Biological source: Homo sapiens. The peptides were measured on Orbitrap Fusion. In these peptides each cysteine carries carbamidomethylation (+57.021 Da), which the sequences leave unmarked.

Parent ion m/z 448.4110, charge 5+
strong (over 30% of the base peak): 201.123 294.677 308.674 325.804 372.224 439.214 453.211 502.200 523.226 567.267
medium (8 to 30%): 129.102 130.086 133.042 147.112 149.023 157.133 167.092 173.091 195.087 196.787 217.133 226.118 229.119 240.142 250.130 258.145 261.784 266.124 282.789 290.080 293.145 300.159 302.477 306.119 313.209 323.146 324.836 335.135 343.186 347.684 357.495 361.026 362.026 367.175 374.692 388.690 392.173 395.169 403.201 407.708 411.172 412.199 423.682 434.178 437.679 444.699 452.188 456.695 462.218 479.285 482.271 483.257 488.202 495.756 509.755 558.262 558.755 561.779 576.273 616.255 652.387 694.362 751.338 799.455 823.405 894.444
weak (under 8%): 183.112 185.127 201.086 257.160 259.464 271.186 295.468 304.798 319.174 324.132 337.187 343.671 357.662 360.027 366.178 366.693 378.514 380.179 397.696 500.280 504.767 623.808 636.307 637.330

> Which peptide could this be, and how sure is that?
  RRPS[Phospho]HCELDLAEGHQPQK (confident)

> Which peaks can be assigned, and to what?
147.112 y1, 372.224 y3, 500.280 y4, 319.174 y5++, 694.362 y6, 347.684 y6++, 823.405 y7, 894.444 y8, 561.779 y10++, 313.209 b2, 357.662 b5++, 437.679 b6++, 502.200 b7++, 335.135 b7+++, 616.255 b9++, 411.172 b9+++, 129.102 y1-H2O, 130.086 y1-NH3, 257.160 y2-H2O, 258.145 y2-NH3, 482.271 y4-H2O, 483.257 y4-NH3, 403.201 y7-H2O++, 439.214 y8-NH3++, 495.756 y9-NH3++, 479.285 b4-H3PO4, 240.142 b4-H3PO4++, 308.674 b5-H3PO4++, 388.690 b6-H3PO4++, 453.211 b7-H3PO4++, 509.755 b8-H3PO4++, 567.267 b9-H3PO4++, 623.808 b10-H3PO4++, 157.133 int LA-CO, 167.092 int GH-CO, 173.091 int AE-CO, 185.127 int LA, 195.087 int GH, 201.086 int AE, 201.123 int LD-CO, 226.118 int QP, 229.119 int LD, 266.124 int HQ, 290.080 int CE, 300.159 int DLA, 306.119 int EGH-H2O, 323.146 int GHQ, 324.132 int EGH, 395.169 int AEGH, 452.188 int EGHQ, 133.042 C(cam) immonium

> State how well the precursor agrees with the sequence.
A theoretical m/z of 448.4105 puts the error at +1.1 ppm.

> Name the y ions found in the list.
y1, y3, y4, y5, y6, y7, y8 and y10.

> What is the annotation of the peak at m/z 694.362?
At m/z 694.362 the ion is y6, which denotes the last 6 residues (GHQPQK), charge 1+.